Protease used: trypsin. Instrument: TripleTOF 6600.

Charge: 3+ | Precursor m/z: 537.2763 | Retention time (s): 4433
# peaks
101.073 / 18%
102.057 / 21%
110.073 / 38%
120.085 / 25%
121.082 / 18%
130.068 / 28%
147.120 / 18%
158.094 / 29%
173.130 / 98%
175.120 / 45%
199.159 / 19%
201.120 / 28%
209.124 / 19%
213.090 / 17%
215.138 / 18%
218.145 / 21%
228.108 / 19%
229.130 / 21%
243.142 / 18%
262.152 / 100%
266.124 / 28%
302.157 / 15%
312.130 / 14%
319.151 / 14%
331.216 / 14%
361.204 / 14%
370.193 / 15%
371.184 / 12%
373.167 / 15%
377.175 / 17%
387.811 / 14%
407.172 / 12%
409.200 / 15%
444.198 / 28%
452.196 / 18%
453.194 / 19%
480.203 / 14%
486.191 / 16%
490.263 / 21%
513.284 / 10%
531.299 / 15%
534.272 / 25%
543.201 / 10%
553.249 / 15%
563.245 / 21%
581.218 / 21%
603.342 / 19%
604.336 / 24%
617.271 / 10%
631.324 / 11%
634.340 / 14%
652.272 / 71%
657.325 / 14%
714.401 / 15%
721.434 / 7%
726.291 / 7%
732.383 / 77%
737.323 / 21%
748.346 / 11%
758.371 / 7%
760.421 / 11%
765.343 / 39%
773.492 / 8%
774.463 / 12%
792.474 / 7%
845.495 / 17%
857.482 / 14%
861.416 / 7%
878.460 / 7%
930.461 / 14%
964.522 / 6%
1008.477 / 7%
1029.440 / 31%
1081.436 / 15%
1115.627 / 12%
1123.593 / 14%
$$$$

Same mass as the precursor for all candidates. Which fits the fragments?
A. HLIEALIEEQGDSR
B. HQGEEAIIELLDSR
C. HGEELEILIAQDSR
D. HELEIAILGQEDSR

The answer is B. Matched fragment ions of the b and y series: 3 for A, 10 for B, 3 for C and 3 for D.

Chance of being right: 0.99
Matched peaks: y1 (175.12); y2 (262.15); y3 (377.18); y4 (490.26); y5 (603.34); y6 (732.38); b2 (266.12); b4 (452.20); b6 (652.27); b7 (765.34); y1-NH3 (158.09); b8-NH3 (861.42); imm(H) (110.07)